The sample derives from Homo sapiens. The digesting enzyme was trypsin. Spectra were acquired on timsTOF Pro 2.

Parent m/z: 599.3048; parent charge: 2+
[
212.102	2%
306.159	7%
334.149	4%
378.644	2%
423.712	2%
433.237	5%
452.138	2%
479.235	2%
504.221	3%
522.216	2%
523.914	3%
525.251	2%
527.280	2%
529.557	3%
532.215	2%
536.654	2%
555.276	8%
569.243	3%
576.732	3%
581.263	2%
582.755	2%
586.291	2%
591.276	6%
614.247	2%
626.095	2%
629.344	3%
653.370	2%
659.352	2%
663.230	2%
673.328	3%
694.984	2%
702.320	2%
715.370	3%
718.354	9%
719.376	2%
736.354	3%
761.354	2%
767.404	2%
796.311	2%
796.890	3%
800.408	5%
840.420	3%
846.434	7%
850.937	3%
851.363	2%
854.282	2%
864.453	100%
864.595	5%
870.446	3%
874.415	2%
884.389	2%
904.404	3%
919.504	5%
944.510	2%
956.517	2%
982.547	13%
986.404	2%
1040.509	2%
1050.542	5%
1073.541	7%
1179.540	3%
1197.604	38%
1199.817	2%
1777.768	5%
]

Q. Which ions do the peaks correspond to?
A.
864.453  y7
1197.604  prec
718.354  internal PNKNTY
306.159  a2
846.434  y7-H2O
1050.542  y8
334.149  b2
653.370  y5
767.404  y6

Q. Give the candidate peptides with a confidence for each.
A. FWPNKNTYK
How sure: 0.98
Other possibilities: nothing close

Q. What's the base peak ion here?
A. The identity of the m/z 864.453 peak is y7: the last 7 residues (PNKNTYK), charge 1+.

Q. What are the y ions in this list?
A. y5, y6, y7 and y8.

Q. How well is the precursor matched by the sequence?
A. From the calculated m/z, 599.3062, an error of -2.3 ppm follows.